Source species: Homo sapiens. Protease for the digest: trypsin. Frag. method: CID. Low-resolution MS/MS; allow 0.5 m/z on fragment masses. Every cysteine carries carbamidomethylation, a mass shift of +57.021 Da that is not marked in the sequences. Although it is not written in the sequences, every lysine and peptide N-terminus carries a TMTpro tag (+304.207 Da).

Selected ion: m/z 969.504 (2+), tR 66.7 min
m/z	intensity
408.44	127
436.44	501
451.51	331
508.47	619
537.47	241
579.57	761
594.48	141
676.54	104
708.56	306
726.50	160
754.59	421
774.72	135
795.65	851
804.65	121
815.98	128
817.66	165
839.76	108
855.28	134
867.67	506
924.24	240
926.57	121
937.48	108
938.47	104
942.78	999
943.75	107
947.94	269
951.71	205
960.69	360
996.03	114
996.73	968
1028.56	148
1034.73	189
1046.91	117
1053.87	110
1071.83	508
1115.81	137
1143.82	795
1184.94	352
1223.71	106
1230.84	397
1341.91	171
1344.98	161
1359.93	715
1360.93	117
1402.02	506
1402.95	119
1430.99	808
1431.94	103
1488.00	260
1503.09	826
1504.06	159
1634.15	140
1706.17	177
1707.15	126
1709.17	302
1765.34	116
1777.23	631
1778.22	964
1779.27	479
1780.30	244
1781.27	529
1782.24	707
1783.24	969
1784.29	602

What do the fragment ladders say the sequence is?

For precursor m/z 969.504 and charge 2+: neutral mass 1936.993 Da.

Starting from water plus a proton (19.018), the y series reads from the C-terminus:
y1 451.51: +432.49 = K(+304.21)
y2 508.47: +56.96 = G
y3 579.57: +71.10 = A
y4 708.56: +128.99 = E
y5 795.65: +87.09 = S
y6 942.78: +147.13 = F
y7 1071.83: +129.05 = E
y8 1184.94: +113.11 = L/I
y9 1344.98: +160.04 = C(+57.02)
y10 1402.02: +57.04 = G
y11 1503.09: +101.07 = T
Mass difference, last y ion to MH+: 434.91 = M with the terminal +304.21

Stepping through the b ions from the N-terminus, beginning from a proton (1.007):
b1 436.44: +435.43 = M with the terminal +304.21
b2 537.47: +101.03 = T
b3 594.48: +57.01 = G
b4 754.59: +160.11 = C(+57.02)
b5 867.67: +113.08 = L/I
b6 996.73: +129.06 = E
b7 1143.82: +147.09 = F
b8 1230.84: +87.02 = S
b9 1359.93: +129.09 = E
b10 1430.99: +71.06 = A
b11 1488.00: +57.01 = G
MH+ - H2O - last b ion: 431.99 = K(+304.21)

Record: peptide MTGCLEFSEAGK, matched; mass 1936.988 Da, calculated. The masses do not tell L from I, so that choice is not read from the ladders.

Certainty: very high
Annotated peaks: y1 at 451.51; y2 at 508.47; y3 at 579.57; y4 at 708.56; y5 at 795.65; y6 at 942.78; y7 at 1071.83; y8 at 1184.94; y9 at 1344.98; y10 at 1402.02; y11 at 1503.09; b1 at 436.44; b2 at 537.47; b3 at 594.48; b4 at 754.59; b5 at 867.67; b6 at 996.73; b7 at 1143.82; b8 at 1230.84; b9 at 1359.93; b10 at 1430.99; b11 at 1488.00; y7-H2O at 1053.87; b9-H2O at 1341.91; a1 at 408.44; a4 at 726.50; a5 at 839.76; a7 at 1115.81; p-H2O^2+ at 960.69; y6 isotope at 943.75; b9 isotope at 1360.93; y10 isotope at 1402.95; b10 isotope at 1431.94; y11 isotope at 1504.06